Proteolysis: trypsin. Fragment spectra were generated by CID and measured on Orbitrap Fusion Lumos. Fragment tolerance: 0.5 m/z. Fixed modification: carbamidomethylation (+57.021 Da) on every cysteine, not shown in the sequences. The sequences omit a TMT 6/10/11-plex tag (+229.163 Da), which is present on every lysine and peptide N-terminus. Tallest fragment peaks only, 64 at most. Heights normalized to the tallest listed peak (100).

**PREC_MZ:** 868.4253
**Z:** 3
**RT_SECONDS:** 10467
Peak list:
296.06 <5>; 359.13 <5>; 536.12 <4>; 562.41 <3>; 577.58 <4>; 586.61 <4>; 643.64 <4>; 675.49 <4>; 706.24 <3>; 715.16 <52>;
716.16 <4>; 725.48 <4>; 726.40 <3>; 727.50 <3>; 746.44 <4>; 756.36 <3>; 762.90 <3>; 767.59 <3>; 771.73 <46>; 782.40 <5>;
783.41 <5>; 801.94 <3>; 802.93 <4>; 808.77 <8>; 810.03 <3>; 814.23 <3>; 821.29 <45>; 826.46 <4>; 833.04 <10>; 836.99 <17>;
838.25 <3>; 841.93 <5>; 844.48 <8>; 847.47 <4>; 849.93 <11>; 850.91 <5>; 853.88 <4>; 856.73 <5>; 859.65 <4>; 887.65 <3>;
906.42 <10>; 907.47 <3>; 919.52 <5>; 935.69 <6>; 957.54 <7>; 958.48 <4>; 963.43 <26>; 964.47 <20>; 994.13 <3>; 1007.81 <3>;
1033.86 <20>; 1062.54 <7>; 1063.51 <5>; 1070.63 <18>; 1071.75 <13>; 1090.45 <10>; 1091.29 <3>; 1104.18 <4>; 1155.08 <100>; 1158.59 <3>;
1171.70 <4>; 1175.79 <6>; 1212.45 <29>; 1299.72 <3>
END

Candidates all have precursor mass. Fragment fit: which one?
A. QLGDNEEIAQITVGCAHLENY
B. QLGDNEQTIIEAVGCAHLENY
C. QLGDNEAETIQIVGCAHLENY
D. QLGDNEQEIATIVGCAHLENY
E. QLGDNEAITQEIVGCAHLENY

Option: E; peptide: QLGDNEAITQEIVGCAHLENY.

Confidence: 99%
Ions assigned: y5 = 675.49, y6 = 746.44, y7 = 906.42, y8 = 963.43, y9 = 1062.54, y13^2 = 767.59, y15^2 = 859.65, b7 = 957.54, b8 = 1070.63, b9 = 1171.70, b10 = 1299.72, b11^2 = 715.16, b12^2 = 771.73, b13^2 = 821.29, b14^2 = 849.93, b17^2 = 1033.86, b18^2 = 1090.45, y10-NH3 = 1158.59, y7 iso1 = 907.47, b7 iso1 = 958.48, y8 iso1 = 964.47, y9 iso1 = 1063.51, b8 iso1 = 1071.75